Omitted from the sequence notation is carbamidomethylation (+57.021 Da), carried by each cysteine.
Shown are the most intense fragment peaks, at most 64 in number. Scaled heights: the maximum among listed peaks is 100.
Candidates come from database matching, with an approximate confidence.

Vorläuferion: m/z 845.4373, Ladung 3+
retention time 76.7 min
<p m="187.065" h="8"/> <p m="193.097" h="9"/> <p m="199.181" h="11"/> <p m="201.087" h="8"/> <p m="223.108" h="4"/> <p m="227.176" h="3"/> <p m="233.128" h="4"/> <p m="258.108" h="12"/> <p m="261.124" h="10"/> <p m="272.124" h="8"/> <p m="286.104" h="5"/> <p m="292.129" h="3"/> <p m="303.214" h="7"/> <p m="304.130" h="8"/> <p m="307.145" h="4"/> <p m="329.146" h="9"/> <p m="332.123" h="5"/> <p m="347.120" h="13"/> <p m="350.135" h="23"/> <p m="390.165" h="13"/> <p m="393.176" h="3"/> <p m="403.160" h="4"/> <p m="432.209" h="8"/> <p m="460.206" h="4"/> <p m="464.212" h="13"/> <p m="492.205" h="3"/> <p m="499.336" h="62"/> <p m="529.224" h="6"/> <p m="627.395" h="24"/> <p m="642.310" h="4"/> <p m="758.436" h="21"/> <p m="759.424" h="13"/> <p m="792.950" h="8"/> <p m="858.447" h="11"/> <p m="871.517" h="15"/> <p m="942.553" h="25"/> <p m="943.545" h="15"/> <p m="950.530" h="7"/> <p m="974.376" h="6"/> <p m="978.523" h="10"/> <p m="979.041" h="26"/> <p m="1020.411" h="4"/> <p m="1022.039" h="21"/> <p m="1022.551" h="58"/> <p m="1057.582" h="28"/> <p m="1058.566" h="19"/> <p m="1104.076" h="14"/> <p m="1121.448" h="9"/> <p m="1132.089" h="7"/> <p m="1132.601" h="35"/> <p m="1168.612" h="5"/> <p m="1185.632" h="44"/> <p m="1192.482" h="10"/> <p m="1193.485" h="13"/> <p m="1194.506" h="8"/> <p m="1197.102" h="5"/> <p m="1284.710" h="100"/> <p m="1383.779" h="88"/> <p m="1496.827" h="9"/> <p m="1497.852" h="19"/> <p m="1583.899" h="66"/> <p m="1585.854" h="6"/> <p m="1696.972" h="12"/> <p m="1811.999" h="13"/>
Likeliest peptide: AAEGYSGSDISIVVQDALMQPVRK (0.99)
Calculated monoisotopic mass: 2533.2846 Da | Precursor error: +2.1 ppm | Explained intensity: 61% | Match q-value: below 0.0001 | Protein match: vesicle-fusing ATPase (SMACR_07470, A0A8S8ZIG2) | Protein positions: 336-359 | Observed mass: 2533.290 Da | Residues whose order the peaks leave open: A1-E3, G7-S8, S11-I12, P21-V22, R23-K24
Peak identities:
<p m="187.065" h="8"/>[?] <p m="193.097" h="9"/>[?] <p m="199.181" h="11"/>[?] <p m="201.087" h="8"/>[int AE] <p m="223.108" h="4"/>[?] <p m="227.176" h="3"/>[?] <p m="233.128" h="4"/>[?] <p m="258.108" h="12"/>[int AEG] <p m="261.124" h="10"/>[?] <p m="272.124" h="8"/>[b3] <p m="286.104" h="5"/>[?] <p m="292.129" h="3"/>[?] <p m="303.214" h="7"/>[y2] <p m="304.130" h="8"/>[?] <p m="307.145" h="4"/>[?] <p m="329.146" h="9"/>[b4] <p m="332.123" h="5"/>[int EGY-H2O] <p m="347.120" h="13"/>[int SGSD] <p m="350.135" h="23"/>[int EGY] <p m="390.165" h="13"/>[?] <p m="393.176" h="3"/>[?] <p m="403.160" h="4"/>[?] <p m="432.209" h="8"/>[?] <p m="460.206" h="4"/>[?] <p m="464.212" h="13"/>[a5] <p m="492.205" h="3"/>[b5] <p m="499.336" h="62"/>[y4] <p m="529.224" h="6"/>[?] <p m="627.395" h="24"/>[y5] <p m="642.310" h="4"/>[?] <p m="758.436" h="21"/>[y6] <p m="759.424" h="13"/>[?] <p m="792.950" h="8"/>[?] <p m="858.447" h="11"/>[?] <p m="871.517" h="15"/>[y7] <p m="942.553" h="25"/>[y8] <p m="943.545" h="15"/>[?] <p m="950.530" h="7"/>[?] <p m="974.376" h="6"/>[?] <p m="978.523" h="10"/>[y18++] <p m="979.041" h="26"/>[?] <p m="1020.411" h="4"/>[?] <p m="1022.039" h="21"/>[y19++] <p m="1022.551" h="58"/>[?] <p m="1057.582" h="28"/>[y9] <p m="1058.566" h="19"/>[?] <p m="1104.076" h="14"/>[?] <p m="1121.448" h="9"/>[?] <p m="1132.089" h="7"/>[y21++] <p m="1132.601" h="35"/>[?] <p m="1168.612" h="5"/>[y10-NH3] <p m="1185.632" h="44"/>[y10] <p m="1192.482" h="10"/>[?] <p m="1193.485" h="13"/>[?] <p m="1194.506" h="8"/>[?] <p m="1197.102" h="5"/>[?] <p m="1284.710" h="100"/>[y11] <p m="1383.779" h="88"/>[y12] <p m="1496.827" h="9"/>[?] <p m="1497.852" h="19"/>[?] <p m="1583.899" h="66"/>[y14] <p m="1585.854" h="6"/>[?] <p m="1696.972" h="12"/>[y15] <p m="1811.999" h="13"/>[y16]

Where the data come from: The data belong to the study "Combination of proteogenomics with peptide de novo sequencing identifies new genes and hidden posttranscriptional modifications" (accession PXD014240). Sample species: Sordaria macrospora. Recorded for this sample: strain: R19027 (wild type); genotype: wild type; genome: PRJNA391581; material: mycelium; time: 7 days; medium: BMM liquid medium; method: trypsin digestion, pH 8. Digestion protease: trypsin.